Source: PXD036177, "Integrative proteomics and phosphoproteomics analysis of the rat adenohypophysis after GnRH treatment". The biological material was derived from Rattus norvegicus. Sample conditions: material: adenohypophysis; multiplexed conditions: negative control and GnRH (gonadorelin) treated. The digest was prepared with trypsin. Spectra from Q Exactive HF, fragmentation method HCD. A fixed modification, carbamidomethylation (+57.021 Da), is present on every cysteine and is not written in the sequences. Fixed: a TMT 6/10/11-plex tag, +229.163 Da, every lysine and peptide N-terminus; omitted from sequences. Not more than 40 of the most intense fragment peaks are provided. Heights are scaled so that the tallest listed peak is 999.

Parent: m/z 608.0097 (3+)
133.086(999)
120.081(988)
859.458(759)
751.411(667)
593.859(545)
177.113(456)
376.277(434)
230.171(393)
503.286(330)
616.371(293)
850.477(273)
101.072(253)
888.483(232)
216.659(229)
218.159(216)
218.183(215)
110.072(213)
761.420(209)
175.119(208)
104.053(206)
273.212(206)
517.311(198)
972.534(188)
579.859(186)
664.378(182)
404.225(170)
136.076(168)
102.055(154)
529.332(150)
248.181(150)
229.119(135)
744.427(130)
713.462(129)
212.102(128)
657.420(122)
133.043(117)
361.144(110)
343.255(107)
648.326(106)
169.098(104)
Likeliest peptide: LCLQDLVSFITQR
Certainty: 99%
Error: +2.8 ppm; Intensity explained: 49%; Bond coverage: 11 of 12; Organism: Rattus norvegicus; Observed mass: 1821.007 Da; Stretches of unproven order: T11-Q12
Peak annotations: immonium F = 120.081; b5 = 859.458; y6 = 751.411; whole tag = 230.171; b2 = 503.286; b3 = 616.371; y7 = 850.477; immonium Q = 101.072; y1 = 175.119; y4 = 517.311; b6 = 972.534; y5 = 664.378; y3 = 404.225; internal DL = 229.119; b4 = 744.427; immonium C(cam) = 133.043; b1 = 343.255